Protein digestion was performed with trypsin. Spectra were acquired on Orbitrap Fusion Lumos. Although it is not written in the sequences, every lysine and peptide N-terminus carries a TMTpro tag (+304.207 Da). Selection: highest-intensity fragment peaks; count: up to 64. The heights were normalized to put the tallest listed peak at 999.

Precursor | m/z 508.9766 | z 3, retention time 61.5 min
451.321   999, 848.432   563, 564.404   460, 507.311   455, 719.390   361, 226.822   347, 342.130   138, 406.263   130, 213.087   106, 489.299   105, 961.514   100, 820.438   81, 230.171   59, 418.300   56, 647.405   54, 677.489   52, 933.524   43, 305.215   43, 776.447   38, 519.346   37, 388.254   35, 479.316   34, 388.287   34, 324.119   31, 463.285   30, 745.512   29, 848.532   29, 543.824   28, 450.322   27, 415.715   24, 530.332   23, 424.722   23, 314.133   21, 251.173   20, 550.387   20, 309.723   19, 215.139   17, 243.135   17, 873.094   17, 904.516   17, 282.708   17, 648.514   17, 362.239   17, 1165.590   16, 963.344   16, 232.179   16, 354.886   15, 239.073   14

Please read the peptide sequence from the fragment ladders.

Since the precursor at m/z 508.9766 has charge 3+, its neutral mass is 1523.908 Da.

y series, reading in from the C-terminus, initial value water plus a proton (19.018):
y1 451.321: +432.303 = K(+304.21)
y2 564.404: +113.083 = L/I
y3 677.489: +113.085 = L/I
From: last y ion; to: whole peptide (MH+); difference: 847.43 = a gap (residues unknown)

Starting from a proton (1.007), the b series reads from the N-terminus:
b1 406.263: +405.256 = T with the terminal +304.21
b2 507.311: +101.048 = T
b4 719.390: +212.079 = a mass that would fit D + P
b5 848.432: +129.042 = E
b6 961.514: +113.082 = L/I
Interval from the last b ion to the full peptide (MH+ less H2O): 545.39 = a mass that would fit K(+304.21) + L/I

Combined: TT<gap 212.079>ELLK. These steps give only the mass of each gap. I and L are not distinguished.

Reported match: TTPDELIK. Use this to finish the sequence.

PD weighs 212.080, for the gap of 212.079.
The whole peptide comes to 1523.906 Da, against 1523.908 measured.

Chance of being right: 98%
Matched peaks:
451.321 y1+
848.432 b5+
564.404 y2+
507.311 b2+
719.390 b4+
342.130 internal PDE
406.263 b1+
213.087 internal PD
489.299 b2-H2O+
961.514 b6+
820.438 a5+
677.489 y3+
933.524 a6+
305.215 intact tag
479.316 a2+
324.119 internal PDE-H2O
314.133 internal TPD
215.139 internal EL-CO
243.135 internal EL
282.708 y2++